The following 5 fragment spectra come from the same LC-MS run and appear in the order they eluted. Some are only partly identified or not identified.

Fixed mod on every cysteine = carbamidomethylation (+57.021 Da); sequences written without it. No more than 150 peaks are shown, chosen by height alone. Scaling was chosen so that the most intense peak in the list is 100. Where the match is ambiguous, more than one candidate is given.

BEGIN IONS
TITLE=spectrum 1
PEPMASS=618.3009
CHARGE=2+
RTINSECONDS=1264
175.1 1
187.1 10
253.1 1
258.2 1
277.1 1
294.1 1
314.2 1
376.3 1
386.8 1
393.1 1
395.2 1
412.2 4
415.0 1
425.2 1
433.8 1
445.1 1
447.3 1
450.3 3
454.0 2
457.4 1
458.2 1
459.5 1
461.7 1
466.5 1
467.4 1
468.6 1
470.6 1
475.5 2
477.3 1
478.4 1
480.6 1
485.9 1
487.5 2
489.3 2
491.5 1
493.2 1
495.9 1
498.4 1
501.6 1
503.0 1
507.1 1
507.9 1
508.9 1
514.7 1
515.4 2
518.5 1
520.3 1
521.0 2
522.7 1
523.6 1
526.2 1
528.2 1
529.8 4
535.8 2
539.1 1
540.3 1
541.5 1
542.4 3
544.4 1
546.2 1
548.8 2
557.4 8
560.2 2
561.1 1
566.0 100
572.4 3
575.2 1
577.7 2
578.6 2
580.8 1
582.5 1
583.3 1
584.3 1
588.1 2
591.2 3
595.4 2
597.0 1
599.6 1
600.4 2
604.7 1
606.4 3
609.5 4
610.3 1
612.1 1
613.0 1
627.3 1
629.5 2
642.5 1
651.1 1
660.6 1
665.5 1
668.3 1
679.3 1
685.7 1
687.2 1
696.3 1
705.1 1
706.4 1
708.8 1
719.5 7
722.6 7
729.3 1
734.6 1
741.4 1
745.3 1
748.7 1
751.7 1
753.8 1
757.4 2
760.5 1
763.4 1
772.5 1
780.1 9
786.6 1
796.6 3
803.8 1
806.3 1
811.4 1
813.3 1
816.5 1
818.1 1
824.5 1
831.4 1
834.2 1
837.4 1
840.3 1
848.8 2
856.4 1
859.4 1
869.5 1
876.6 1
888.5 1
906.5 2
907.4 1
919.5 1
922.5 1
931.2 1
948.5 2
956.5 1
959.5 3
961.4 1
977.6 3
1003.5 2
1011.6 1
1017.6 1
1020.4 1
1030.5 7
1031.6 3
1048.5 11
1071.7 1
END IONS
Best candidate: unidentified
Precursor neutral mass: 1234.587 Da

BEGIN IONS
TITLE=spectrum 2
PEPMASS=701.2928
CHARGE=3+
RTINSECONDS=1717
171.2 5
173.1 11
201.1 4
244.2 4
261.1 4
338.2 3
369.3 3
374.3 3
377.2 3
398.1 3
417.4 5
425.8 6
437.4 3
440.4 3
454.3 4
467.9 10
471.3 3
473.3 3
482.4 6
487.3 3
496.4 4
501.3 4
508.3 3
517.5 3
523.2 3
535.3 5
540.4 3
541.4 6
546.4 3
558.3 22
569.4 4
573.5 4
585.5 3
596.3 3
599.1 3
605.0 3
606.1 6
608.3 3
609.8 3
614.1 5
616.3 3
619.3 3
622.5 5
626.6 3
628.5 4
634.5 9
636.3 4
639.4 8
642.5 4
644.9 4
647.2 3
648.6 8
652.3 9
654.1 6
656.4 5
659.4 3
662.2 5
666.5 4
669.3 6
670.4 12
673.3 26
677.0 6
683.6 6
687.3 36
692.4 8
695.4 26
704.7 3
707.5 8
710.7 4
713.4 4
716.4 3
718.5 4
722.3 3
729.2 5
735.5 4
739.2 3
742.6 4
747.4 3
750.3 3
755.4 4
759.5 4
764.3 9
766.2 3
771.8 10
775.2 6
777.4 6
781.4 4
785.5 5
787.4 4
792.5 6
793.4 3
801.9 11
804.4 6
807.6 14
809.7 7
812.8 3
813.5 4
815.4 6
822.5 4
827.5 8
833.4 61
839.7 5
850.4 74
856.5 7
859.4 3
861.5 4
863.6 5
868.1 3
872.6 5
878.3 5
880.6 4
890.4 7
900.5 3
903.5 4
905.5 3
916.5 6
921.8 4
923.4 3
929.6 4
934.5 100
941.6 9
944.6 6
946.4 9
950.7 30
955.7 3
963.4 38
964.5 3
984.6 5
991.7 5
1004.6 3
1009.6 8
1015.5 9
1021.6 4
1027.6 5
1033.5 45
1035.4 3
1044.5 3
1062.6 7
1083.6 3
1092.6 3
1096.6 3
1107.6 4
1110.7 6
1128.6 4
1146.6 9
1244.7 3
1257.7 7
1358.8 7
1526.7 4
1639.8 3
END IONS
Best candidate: unassigned
Precursor neutral mass: 2100.857 Da

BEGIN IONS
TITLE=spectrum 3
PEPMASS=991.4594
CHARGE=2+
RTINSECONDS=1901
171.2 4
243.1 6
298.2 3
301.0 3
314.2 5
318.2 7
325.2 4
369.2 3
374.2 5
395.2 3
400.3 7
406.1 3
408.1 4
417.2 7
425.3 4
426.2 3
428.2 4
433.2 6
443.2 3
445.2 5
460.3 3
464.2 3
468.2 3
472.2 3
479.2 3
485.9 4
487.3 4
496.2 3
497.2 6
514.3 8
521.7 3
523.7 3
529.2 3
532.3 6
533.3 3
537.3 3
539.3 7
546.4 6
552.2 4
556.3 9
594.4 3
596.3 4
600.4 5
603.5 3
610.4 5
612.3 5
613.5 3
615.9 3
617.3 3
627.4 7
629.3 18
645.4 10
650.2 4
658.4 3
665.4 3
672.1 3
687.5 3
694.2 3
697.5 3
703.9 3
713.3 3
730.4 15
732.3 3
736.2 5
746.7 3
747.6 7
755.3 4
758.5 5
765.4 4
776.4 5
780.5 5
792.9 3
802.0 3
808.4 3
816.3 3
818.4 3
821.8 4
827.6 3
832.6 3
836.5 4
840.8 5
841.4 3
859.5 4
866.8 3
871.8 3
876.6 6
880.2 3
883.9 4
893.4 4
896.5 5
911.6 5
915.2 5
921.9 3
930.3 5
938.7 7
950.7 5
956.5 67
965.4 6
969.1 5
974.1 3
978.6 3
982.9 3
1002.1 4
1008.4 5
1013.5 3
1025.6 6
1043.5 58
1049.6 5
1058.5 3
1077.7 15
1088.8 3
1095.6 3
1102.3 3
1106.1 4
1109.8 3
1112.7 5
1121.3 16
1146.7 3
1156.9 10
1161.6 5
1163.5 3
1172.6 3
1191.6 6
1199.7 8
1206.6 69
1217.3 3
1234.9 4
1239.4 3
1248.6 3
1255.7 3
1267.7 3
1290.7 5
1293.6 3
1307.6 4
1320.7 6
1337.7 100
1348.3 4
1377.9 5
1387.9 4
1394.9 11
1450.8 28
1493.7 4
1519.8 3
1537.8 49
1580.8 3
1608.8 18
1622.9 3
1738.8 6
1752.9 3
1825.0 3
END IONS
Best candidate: no reliable match
Precursor neutral mass: 1980.904 Da

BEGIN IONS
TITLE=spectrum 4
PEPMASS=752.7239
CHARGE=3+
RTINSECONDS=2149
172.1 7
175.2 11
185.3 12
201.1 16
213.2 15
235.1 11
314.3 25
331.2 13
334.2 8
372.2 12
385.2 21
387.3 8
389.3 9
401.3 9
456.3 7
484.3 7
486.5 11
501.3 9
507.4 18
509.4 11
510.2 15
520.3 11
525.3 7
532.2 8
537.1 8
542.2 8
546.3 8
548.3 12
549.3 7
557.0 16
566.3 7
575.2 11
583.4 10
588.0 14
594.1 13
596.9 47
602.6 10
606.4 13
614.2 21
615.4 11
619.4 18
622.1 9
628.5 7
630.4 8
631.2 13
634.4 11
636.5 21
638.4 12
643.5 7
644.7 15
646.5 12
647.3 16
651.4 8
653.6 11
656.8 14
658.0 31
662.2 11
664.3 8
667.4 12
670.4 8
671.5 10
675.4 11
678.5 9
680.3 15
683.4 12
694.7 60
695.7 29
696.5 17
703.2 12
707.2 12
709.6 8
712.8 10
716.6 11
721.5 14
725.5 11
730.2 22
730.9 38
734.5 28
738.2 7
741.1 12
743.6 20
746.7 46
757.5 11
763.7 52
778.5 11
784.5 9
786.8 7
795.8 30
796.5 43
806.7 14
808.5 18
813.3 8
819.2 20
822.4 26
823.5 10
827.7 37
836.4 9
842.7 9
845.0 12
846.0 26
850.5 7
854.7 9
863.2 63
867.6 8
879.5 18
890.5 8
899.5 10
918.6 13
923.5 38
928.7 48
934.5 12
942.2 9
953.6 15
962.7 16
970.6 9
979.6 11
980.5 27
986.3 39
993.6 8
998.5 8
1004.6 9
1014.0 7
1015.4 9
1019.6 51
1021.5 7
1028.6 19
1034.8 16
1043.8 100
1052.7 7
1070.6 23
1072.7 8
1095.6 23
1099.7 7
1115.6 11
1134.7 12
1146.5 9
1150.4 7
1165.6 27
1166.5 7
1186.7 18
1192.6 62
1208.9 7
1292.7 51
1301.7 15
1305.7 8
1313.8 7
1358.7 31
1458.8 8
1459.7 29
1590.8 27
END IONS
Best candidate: no peptide assigned
Precursor neutral mass: 2255.150 Da

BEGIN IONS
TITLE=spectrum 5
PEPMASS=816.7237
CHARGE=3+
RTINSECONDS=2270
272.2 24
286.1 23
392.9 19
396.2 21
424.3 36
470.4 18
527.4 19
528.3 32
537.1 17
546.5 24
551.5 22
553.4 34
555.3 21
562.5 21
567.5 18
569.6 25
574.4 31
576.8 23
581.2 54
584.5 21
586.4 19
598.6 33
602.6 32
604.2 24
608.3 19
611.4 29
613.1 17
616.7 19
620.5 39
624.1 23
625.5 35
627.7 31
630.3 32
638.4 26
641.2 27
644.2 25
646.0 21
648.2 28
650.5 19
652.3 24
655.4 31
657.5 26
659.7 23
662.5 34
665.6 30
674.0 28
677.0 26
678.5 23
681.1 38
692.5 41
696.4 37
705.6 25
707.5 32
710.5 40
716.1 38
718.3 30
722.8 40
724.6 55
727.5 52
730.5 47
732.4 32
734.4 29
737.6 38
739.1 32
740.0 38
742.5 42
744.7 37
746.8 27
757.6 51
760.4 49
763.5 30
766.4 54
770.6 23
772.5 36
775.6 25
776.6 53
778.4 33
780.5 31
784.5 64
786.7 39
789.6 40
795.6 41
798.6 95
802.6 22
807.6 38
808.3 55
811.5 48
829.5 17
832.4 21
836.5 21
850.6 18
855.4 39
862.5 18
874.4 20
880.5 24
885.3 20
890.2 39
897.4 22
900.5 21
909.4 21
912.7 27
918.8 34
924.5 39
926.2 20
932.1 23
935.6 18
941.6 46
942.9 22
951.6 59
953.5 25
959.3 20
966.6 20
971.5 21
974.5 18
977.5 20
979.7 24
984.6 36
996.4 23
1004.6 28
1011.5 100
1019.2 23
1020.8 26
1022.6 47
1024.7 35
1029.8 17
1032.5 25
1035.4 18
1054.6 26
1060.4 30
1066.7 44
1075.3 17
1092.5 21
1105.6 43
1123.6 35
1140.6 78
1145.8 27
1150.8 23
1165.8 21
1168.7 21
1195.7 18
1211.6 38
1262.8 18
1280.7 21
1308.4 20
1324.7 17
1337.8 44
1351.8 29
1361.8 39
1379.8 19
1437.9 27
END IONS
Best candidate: LPNVPSDLDATNAESIDDFTWK
Reliability: 99%
Precursor mass error: +0.0 ppm
Matched intensity: 13%
Precursor neutral mass: 2447.149 Da
Ion assignments:
* 424.3 = b4
* 562.5 = b11^2
* 608.3 = b6
* 696.4 = y5
* 811.5 = y6
* 836.5 = b8
* 924.5 = y7
* 951.6 = b9
* 1011.5 = y8
* 1022.6 = b10
* 1123.6 = b11 or y9-NH3
* 1140.6 = y9
* 1211.6 = y10

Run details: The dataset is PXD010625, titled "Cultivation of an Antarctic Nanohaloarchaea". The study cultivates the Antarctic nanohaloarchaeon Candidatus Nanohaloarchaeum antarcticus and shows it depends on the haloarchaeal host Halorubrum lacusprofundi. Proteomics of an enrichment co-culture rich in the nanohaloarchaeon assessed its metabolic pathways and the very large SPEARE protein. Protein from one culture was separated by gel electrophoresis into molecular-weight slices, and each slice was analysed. Sample conditions: run type: fraction series; organism: Candidatus Nanohaloarchaeum antarcticus with Halorubrum lacusprofundi (enrichment co-culture); material: cells (whole cell protein extract); extract: SDS-PAGE gel slice, in-gel trypsin digest; fraction: gel slice 95-175 kDa. Cleavage enzyme: trypsin. The measurements were made on Orbitrap Fusion Lumos. Fragment tolerance: 0.5 m/z.